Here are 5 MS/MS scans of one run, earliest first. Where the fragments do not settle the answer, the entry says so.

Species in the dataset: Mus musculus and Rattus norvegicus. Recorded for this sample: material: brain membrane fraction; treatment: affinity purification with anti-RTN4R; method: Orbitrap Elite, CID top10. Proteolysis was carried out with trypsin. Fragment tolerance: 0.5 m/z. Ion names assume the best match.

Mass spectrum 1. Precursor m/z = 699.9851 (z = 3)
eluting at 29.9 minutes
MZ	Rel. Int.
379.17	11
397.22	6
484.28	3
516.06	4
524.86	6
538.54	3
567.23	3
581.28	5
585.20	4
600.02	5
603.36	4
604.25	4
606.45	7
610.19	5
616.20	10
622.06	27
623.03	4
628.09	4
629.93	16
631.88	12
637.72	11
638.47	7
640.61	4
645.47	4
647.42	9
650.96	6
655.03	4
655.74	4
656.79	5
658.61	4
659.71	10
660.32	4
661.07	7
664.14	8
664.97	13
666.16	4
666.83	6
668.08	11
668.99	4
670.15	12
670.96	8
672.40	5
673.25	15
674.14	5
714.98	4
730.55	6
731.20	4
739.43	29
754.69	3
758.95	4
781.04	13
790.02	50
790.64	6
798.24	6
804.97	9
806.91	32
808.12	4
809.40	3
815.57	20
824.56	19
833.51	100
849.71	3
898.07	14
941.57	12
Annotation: 631.88 y10(2+), 739.43 y12(2+) +NT, 790.02 y13(2+) +T, 833.51 y14(2+) +S, 898.07 y15(2+) +E, 941.57 y16(2+) +S, 781.04 y13-18(2+), 824.56 y14-18(2+)
Sequence: ESSESTNTTIE[Carbamidomethyl]DEDTKVR (less likely) / ESSESTNTTIEDEDTK[Carbamidomethyl]VR (less likely) / ESSESTNTTIEDE[Carbamidomethyl]DTKVR (less likely) / ESSESTNTTIED[Carbamidomethyl]EDTKVR (less likely)
The site of the modification is ambiguous.
Precursor neutral mass: 2096.933 Da

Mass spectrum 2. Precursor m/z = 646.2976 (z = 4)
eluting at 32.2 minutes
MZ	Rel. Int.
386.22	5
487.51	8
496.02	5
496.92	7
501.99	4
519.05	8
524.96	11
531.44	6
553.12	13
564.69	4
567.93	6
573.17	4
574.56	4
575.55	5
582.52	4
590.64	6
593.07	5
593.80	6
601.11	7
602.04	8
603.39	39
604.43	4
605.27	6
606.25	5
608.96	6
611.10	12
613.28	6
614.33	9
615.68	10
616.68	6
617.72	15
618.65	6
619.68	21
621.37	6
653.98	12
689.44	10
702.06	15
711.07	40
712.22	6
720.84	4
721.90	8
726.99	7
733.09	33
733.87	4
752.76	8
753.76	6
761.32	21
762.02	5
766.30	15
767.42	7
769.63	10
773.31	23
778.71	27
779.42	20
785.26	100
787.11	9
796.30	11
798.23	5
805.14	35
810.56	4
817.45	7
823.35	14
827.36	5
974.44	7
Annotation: 553.12 y9(2+), 603.39 y10(2+) +T, 653.98 y11(2+) +T, 711.07 y12(2+) +N, 761.32 y13(2+) +T, 805.14 y14(2+) +S, 689.44 b13(2+), 702.06 y12-18(2+), 827.36 b8-18
Sequence: [Formyl]-NDGVKESSESTNTTIEDEDTKVR (about even) / NDGVKESS[Formyl]ESTNTTIEDEDTKVR (less likely) / NDGVKES[Formyl]SESTNTTIEDEDTKVR (less likely) / NDGVK[Formyl]ESSESTNTTIEDEDTKVR (less likely)
The site of the modification is ambiguous.
Precursor neutral mass: 2581.161 Da

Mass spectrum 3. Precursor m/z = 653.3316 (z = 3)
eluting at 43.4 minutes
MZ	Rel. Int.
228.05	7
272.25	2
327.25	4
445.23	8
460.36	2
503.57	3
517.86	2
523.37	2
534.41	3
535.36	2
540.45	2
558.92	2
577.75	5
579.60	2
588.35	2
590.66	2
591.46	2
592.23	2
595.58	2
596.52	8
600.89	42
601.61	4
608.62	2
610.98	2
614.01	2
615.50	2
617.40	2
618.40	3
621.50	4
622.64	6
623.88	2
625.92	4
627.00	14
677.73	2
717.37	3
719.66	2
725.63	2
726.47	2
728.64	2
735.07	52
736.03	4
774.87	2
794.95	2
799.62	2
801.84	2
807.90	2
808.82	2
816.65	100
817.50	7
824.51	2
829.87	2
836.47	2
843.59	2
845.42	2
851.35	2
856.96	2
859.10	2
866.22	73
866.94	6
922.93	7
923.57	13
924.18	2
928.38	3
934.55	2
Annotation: 272.25 y2 +PR, 534.41 y4 +YV, 596.52 y10(2+), 735.07 y12(2+) +YN, 816.65 y13(2+) +Y, 866.22 y14(2+) +V, 922.93 y15(2+) +N, 228.05 b2 +IN, 327.25 b3 +V
Sequence: INVYYNE[Carbamidomethyl]ATGNKYVPR (about even) / INVYYNEATGNK[Carbamidomethyl]YVPR (less likely)
The site of the modification is ambiguous.
Precursor neutral mass: 1956.973 Da

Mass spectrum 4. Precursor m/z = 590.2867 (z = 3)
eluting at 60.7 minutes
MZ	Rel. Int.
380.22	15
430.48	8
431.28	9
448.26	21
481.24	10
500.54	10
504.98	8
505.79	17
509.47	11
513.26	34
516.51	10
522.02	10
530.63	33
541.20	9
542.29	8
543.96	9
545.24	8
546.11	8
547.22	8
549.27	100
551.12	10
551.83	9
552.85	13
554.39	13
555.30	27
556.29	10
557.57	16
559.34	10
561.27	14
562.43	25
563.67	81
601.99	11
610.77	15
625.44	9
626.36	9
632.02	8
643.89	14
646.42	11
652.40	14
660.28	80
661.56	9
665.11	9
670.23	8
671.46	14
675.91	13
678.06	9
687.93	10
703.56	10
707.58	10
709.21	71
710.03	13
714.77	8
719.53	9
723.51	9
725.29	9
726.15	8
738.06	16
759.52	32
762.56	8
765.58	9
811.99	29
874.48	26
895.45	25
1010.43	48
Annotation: 549.27 y5, 709.21 y6 +C[Carbamidomethyl], 895.45 y7 +W, 448.26 y7(2+), 1010.43 y8 +D, 505.79 y8(2+), 555.30 y9(2+) +V, 513.26 b4, 660.28 b5 +F, 759.52 b6 +V, 380.22 b6(2+), 874.48 b7 +D, 530.63 b8(2+) +W, 610.77 b9(2+) +C[Carbamidomethyl], 811.99 b13(2+)
Sequence: [Formyl]-RSIQFVDWC[Carbamidomethyl]PTGFK (more likely than not) / RS[Formyl]IQFVDWC[Carbamidomethyl]PTGFK (less likely)
The site of the modification is ambiguous.
Precursor neutral mass: 1767.838 Da

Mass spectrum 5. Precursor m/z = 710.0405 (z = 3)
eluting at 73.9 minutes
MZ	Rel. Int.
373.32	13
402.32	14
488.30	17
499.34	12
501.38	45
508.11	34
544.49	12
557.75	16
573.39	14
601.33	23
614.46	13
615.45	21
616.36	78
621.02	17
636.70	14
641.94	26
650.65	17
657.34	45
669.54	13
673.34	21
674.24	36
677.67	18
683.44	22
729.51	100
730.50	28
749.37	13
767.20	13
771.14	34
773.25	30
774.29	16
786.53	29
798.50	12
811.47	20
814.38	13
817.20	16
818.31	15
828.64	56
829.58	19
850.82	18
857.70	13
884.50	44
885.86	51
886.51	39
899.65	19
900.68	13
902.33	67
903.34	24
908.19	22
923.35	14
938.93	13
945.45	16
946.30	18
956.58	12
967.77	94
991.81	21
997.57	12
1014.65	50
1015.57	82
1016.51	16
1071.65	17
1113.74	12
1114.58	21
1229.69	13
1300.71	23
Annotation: 402.32 y3 +VRK, 501.38 y4 +V, 616.36 y5 +D, 729.51 y6 +L, 828.64 y7 +V, 899.65 y8 +A, 1014.65 y9 +D, 1113.74 y10 +V, 771.14 y14(2+), 885.86 y16(2+) +TE, 967.77 y17(2+) +Y, 902.33 b8, 1015.57 b9 +L, 1114.58 b10 +V, 1229.69 b11 +D, 615.45 b11(2+), 1300.71 b12 +A, 814.38 b15(2+) +VLD, 991.81 b18(2+) +VVR, 811.47 y7-17, 884.50 b8-18, 641.94 b12-18(2+), 508.11 y9(2+) or b9(2+), 730.50 y6+i, 829.58 y7+i, 900.68 y8+i, 903.34 b8+i, 1016.51 b9+i
Sequence: GHYTEGAE[Carbamidomethyl]LVDAVLDVVRK (less likely) / GHYTE[Carbamidomethyl]GAELVDAVLDVVRK (less likely) / [Carbamidomethyl]-GHYTEGAELVDAVLDVVRK (less likely) / GH[Carbamidomethyl]YTEGAELVDAVLDVVRK (less likely)
The site of the modification is ambiguous.
Precursor neutral mass: 2127.100 Da